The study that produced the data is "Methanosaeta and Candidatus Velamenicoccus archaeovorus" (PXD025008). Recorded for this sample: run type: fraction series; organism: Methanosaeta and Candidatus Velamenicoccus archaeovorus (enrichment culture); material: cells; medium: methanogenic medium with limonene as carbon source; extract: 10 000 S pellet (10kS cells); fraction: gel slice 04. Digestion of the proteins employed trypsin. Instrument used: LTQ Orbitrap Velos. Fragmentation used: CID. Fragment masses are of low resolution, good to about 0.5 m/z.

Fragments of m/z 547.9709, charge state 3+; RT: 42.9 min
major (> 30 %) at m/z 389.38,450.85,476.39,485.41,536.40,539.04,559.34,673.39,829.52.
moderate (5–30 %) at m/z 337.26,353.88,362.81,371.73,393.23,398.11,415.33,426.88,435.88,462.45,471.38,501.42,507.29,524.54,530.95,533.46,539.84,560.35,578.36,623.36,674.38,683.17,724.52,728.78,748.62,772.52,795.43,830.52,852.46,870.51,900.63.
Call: EGLKNVTAGVNPMALK - firm, 99%
Mods: none | Molecular formula: C71H124N20O22S | Calculated mass: 1640.8920 Da | Explained intensity: 61% | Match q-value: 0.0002 | Measured neutral mass: 1640.891 Da
Peak labels: y6(2+) = 337.26, b7(2+) = 371.73, y8(2+) = 415.33, b9-H2O(2+) = 426.88, b9(2+) = 435.88, y9(2+) = 450.85, y4 = 462.45, b10-H2O(2+) = 476.39, b10(2+) = 485.41, y10(2+) = 501.42, b11-H2O(2+) = 533.46, y5 = 559.34, y5 13C = 560.35, b6-H2O = 623.36, y6 = 673.39, y6 13C = 674.38, y14(2+) = 728.78, b15(2+) = 748.62, y7 = 772.52, y8 = 829.52, y8 13C = 830.52, b9-H2O = 852.46, b9 = 870.51, y9 = 900.63